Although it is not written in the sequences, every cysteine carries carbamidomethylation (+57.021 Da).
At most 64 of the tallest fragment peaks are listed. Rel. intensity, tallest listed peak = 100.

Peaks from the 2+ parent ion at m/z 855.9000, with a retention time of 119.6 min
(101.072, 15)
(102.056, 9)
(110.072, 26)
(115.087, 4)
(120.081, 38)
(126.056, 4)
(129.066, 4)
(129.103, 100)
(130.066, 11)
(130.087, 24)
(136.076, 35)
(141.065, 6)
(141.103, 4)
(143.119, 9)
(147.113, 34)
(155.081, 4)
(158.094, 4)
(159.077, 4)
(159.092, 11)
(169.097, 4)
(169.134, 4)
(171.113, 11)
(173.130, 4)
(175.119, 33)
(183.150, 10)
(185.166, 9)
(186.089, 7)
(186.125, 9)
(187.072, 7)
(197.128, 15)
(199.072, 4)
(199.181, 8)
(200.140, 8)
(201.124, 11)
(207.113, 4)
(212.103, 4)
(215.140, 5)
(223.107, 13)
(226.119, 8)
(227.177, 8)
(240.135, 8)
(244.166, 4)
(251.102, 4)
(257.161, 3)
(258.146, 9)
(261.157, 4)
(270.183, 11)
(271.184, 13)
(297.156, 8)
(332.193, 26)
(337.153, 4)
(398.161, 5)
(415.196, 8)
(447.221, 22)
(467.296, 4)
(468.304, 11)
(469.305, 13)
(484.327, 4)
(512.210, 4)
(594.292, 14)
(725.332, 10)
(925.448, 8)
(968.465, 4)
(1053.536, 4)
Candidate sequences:
1. KGNDNWATVMFN[Deamidated]GQK: 99%
Mods: deamidation on N12 | Share of listed intensity explained: 47% | Cleavages seen: 8 of 14 | Source protein: Neutrophil cytosol factor 2 (NCF2, P19878) | Protein's organism: Homo sapiens | Measured neutral mass: 1709.785 Da
Interpreted peaks:
(101.072, 15) "Q immonium"
(102.056, 9) "?"
(110.072, 26) "?"
(115.087, 4) "?"
(120.081, 38) "F immonium"
(126.056, 4) "?"
(129.066, 4) "?"
(129.103, 100) "y1-H2O"
(130.066, 11) "?"
(130.087, 24) "y1-NH3"
(136.076, 35) "?"
(141.065, 6) "?"
(141.103, 4) "?"
(143.119, 9) "?"
(147.113, 34) "y1"
(155.081, 4) "?"
(158.094, 4) "?"
(159.077, 4) "?"
(159.092, 11) "W immonium"
(169.097, 4) "b2-NH3"
(169.134, 4) "?"
(171.113, 11) "?"
(173.130, 4) "?"
(175.119, 33) "?"
(183.150, 10) "?"
(185.166, 9) "?"
(186.089, 7) "?"
(186.125, 9) "b2"
(187.072, 7) "?"
(197.128, 15) "?"
(199.072, 4) "?"
(199.181, 8) "?"
(200.140, 8) "?"
(201.124, 11) "?"
(207.113, 4) "?"
(212.103, 4) "?"
(215.140, 5) "?"
(223.107, 13) "?"
(226.119, 8) "?"
(227.177, 8) "?"
(240.135, 8) "?"
(244.166, 4) "?"
(251.102, 4) "?"
(257.161, 3) "y2-H2O"
(258.146, 9) "y2-NH3"
(261.157, 4) "?"
(270.183, 11) "?"
(271.184, 13) "?"
(297.156, 8) "?"
(332.193, 26) "y3"
(337.153, 4) "?"
(398.161, 5) "?"
(415.196, 8) "b4"
(447.221, 22) "y4"
(467.296, 4) "?"
(468.304, 11) "?"
(469.305, 13) "?"
(484.327, 4) "?"
(512.210, 4) "b5-NH3"
(594.292, 14) "y5"
(725.332, 10) "y6"
(925.448, 8) "y8"
(968.465, 4) "b9-H2O"
(1053.536, 4) "?"

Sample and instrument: Source species: Homo sapiens. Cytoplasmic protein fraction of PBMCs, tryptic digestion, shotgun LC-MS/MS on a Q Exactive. Experimental condition: material: peripheral blood mononuclear cells; treatment: inflammatory stimulation; extract: cytoplasmic protein fraction; method: Q Exactive, shotgun LC-MS/MS. Protease for the digest: trypsin. The spectra were recorded with HCD fragmentation.